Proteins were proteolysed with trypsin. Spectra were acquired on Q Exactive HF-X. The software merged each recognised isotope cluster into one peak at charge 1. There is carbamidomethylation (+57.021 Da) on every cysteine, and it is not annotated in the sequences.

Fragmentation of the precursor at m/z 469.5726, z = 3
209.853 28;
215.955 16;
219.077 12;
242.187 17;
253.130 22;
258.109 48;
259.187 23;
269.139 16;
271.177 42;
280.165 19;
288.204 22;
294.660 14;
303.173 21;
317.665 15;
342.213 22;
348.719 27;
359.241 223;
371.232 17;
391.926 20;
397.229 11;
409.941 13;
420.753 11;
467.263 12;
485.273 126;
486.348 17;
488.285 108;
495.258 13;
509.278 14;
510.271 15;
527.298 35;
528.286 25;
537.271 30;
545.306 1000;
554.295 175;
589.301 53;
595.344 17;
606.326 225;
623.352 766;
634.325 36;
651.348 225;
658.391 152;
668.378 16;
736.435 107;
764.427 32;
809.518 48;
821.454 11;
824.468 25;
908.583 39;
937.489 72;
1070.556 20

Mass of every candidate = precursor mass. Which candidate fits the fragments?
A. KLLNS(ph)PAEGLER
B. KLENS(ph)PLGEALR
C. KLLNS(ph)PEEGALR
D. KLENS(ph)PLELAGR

B fits best.

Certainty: 99%
Peaks accounted for:
545.31 y5
651.35 b6-H3PO4
359.24 y3
554.30 b5-H3PO4
658.39 y6
485.27 b4
488.29 y4
258.11 internal GEA
271.18 y2-NH3
527.30 y5-H2O
764.43 b7-H3PO4
824.47 y8-H3PO4
288.20 y2
342.21 y3-NH3
242.19 b2
371.23 b3
467.26 b4-H2O
821.45 b8-H3PO4